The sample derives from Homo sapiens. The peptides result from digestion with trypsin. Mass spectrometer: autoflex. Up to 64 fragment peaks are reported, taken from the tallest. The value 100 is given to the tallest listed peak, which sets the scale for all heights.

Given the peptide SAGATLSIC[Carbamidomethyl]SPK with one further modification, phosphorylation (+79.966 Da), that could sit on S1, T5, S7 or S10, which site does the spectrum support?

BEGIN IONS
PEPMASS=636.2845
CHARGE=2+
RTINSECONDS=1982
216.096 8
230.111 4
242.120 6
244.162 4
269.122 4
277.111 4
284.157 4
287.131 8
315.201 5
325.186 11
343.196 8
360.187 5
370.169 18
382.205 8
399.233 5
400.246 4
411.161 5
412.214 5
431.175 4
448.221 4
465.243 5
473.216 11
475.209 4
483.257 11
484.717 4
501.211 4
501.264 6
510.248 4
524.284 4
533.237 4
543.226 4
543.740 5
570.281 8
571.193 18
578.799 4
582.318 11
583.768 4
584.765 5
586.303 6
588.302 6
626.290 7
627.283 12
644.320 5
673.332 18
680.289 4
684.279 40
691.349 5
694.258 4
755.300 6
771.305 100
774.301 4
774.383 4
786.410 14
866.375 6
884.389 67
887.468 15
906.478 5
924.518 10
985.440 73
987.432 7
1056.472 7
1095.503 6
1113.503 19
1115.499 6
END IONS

The modified site is S10, giving SAGATLSIC[Carbamidomethyl]S[Phospho]PK. What is seen for y4 at 571.193, b7 at 588.302 and y5 at 684.279 fits S10 and does not fit S7. The ions y5 at 684.279, y6 at 771.305 and y7 at 884.389 fit S10 and not T5. y6 at 771.305, y7 at 884.389 and y8 at 985.440 can be explained by S10 but not by S1.

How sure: 0.99
Identified fragments: 216.10 -> b3, 230.11 -> GAT internal, 244.16 -> y2, 269.12 -> b4-18, 287.13 -> b4, 343.20 -> GATL internal, 370.17 -> b5-18, 411.16 -> y3, 473.22 -> y4-98, 483.26 -> b6-18, 484.72 -> y8-17^2, 501.26 -> b6, 570.28 -> b7-18, 571.19 -> y4, 583.77 -> y11-18^2, 586.30 -> y5-98, 588.30 -> b7, 627.28 -> p-18^2, 673.33 -> y6-98, 684.28 -> y5, 771.31 -> y6, 786.41 -> y7-98, 866.38 -> y7-18, 884.39 -> y7, 887.47 -> y8-98, 985.44 -> y8, 1056.47 -> y9, 1095.50 -> y10-18, 1113.50 -> y10